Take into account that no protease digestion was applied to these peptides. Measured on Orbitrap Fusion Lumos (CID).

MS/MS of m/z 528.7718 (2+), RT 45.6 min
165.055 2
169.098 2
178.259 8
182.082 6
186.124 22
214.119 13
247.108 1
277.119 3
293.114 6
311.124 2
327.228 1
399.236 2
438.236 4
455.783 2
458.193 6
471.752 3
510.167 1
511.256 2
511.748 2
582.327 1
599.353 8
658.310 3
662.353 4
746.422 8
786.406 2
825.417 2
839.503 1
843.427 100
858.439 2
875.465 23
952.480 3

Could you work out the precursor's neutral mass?
(m/z − 1.00728) × 2 = 1055.529 Da.

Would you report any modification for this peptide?
No, nothing to report.

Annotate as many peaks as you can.
y1 +Y = 182.082; y2 +E = 311.124; y3 +F = 458.193; y5 +TV = 658.310; y6 +K = 786.406; y7 +G = 843.427; y8++ +V = 471.752; b2 +NV = 214.119; b4 +GK = 399.236; b6 +TV = 599.353; b7 +F = 746.422; b8 +E = 875.465; b8++ = 438.236; y2-H2O = 293.114; y7-H2O = 825.417; b6-NH3 = 582.327; b8-NH3 = 858.439; a2 = 186.124; internal-FE = 277.119

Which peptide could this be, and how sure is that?
NVGKTVFEY
Conf.: confident, 99%

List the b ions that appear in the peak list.
b2, b4, b6, b7 and b8.

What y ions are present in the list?
y1, y2, y3, y5, y6, y7 and y8.

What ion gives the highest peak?
The peak at m/z 843.427 comes from y7, that is, the last 7 residues (GKTVFEY), charge 1+.